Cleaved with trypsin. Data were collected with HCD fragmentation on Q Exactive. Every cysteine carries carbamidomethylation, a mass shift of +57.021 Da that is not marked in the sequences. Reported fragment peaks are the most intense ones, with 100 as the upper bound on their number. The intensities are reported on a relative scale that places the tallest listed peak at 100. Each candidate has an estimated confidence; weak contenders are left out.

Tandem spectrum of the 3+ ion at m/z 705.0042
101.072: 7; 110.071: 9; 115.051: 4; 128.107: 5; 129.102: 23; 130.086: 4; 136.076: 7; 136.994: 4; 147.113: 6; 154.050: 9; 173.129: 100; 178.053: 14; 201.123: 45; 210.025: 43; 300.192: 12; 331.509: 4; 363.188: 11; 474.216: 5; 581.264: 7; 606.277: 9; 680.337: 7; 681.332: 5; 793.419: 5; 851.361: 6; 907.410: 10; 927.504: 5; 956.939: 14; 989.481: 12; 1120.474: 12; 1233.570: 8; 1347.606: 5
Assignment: TVVLSEHNLGDENVNESEK
Confidence in the match: 90%
Formula: C87H141N25O36; Theoretical neutral mass: 2111.9971 Da; Precursor error: -3.0 ppm; Matched intensity: 66%; Bond coverage: 8 of 18; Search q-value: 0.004; Order taken from the database: T1-V2, L4-H7, G10-V14, N15-E16, S17-E18
Annotated peaks:
| m/z | ion |
|---|---|
| 110.071 | H immonium |
| 129.102 | y1-H2O |
| 130.086 | y1-NH3 |
| 147.113 | y1 |
| 173.129 | a2 |
| 201.123 | b2 |
| 300.192 | b3 |
| 363.188 | y3 |
| 474.216 | y4-H2O |
| 606.277 | y5 |
| 907.410 | y16(2+) |
| 956.939 | y17(2+) |
| 1120.474 | y10 |
| 1233.570 | y11 |
| 1347.606 | y12 |